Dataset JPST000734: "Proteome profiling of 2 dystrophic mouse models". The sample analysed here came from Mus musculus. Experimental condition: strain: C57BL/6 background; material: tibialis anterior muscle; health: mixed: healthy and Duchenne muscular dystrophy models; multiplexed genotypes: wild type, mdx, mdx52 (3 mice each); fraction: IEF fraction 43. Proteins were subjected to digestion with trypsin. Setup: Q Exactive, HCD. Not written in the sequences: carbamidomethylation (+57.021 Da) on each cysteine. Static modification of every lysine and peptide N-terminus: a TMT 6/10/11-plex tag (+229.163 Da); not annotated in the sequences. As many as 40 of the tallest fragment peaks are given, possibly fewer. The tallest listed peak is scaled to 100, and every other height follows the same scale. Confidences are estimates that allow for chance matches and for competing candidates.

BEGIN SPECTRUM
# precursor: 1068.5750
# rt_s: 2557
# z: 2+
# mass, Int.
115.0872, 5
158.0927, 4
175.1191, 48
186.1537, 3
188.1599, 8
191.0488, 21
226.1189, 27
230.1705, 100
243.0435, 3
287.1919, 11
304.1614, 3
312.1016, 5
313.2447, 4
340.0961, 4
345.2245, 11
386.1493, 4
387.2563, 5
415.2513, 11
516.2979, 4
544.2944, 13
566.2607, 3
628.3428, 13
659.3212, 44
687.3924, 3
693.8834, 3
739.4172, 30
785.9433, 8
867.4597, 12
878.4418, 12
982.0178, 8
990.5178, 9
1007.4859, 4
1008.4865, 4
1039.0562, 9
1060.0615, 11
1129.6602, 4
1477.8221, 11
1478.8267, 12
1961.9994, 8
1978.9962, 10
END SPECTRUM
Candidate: GQEDLKEQLAM(+31.99)VER (confidence 90%)
Formula: C84[13C]8H156N22[15N]2O31S
Mass error: +2.6 ppm
Share of listed intensity explained: 70%
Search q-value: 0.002
Measured neutral mass: 2135.135 Da
Residues the ladder does not order: L5-K6, L9-A10
Labelled peaks:
175.12  y1
304.16  y2
566.26  y4
878.44  y7
1007.49  y8
1477.82  y10
739.42  y10++
287.19  b1
415.25  b2
544.29  b3
659.32  b4
1129.66  b6
693.88  b8++
785.94  b10++
867.46  b11++
158.09  y1-NH3
387.26  a2
516.30  a3
1060.06  precursor-NH3++
230.17  intact tag
1008.49  y8 isotope
1478.83  y10 isotope